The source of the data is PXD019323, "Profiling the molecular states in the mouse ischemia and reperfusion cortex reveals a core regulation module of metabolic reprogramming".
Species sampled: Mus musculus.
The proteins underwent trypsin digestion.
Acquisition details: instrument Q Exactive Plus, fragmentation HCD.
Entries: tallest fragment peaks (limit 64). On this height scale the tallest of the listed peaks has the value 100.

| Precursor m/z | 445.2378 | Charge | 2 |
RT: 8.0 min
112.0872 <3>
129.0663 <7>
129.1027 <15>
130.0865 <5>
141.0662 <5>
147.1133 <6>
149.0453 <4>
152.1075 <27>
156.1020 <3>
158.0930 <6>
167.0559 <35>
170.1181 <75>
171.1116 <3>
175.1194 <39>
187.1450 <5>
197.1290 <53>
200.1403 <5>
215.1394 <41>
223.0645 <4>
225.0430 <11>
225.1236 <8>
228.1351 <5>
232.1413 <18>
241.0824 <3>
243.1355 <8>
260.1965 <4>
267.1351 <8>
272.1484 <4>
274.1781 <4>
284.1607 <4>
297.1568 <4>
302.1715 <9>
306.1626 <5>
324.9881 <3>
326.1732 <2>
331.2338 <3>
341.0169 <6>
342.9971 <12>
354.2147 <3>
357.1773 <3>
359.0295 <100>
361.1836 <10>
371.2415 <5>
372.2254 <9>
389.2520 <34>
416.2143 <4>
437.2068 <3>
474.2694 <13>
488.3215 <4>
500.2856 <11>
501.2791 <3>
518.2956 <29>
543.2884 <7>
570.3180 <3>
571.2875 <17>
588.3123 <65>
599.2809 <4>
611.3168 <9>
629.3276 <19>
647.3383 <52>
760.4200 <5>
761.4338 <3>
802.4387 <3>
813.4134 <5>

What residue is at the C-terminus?
It is arginine (R).

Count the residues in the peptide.
Number of residues: 7.

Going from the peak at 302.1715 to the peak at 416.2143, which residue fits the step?
They sit 114.0428 apart, and that matches asparagine (N) (residue mass 114.0429).

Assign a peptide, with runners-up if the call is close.
SK[hydroxyisobutyryl]NLEGR
P(correct): 90%

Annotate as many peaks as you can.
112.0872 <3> immonium R-NH3
129.0663 <7> none
129.1027 <15> none
130.0865 <5> none
141.0662 <5> none
147.1133 <6> none
149.0453 <4> none
152.1075 <27> none
156.1020 <3> none
158.0930 <6> y1-NH3
167.0559 <35> none
170.1181 <75> none
171.1116 <3> none
175.1194 <39> y1
187.1450 <5> none
197.1290 <53> none
200.1403 <5> none
215.1394 <41> none
223.0645 <4> none
225.0430 <11> none
225.1236 <8> none
228.1351 <5> none
232.1413 <18> y2
241.0824 <3> none
243.1355 <8> none
260.1965 <4> none
267.1351 <8> none
272.1484 <4> none
274.1781 <4> a2
284.1607 <4> b2-H2O
297.1568 <4> none
302.1715 <9> b2
306.1626 <5> none
324.9881 <3> none
326.1732 <2> none
331.2338 <3> none
341.0169 <6> none
342.9971 <12> none
354.2147 <3> none
357.1773 <3> NLE internal
359.0295 <100> none
361.1836 <10> y3
371.2415 <5> none
372.2254 <9> none
389.2520 <34> none
416.2143 <4> b3
437.2068 <3> none
474.2694 <13> y4
488.3215 <4> none
500.2856 <11> none
501.2791 <3> none
518.2956 <29> none
543.2884 <7> none
570.3180 <3> none
571.2875 <17> y5-NH3
588.3123 <65> y5
599.2809 <4> none
611.3168 <9> none
629.3276 <19> none
647.3383 <52> none
760.4200 <5> none
761.4338 <3> none
802.4387 <3> y6
813.4134 <5> none
Probable second peptide in the scan: ELEETIR (2+, m/z 445.23): b2 243.1355, y3 389.2520, y4 518.2956, y5 647.3383, y6 760.4200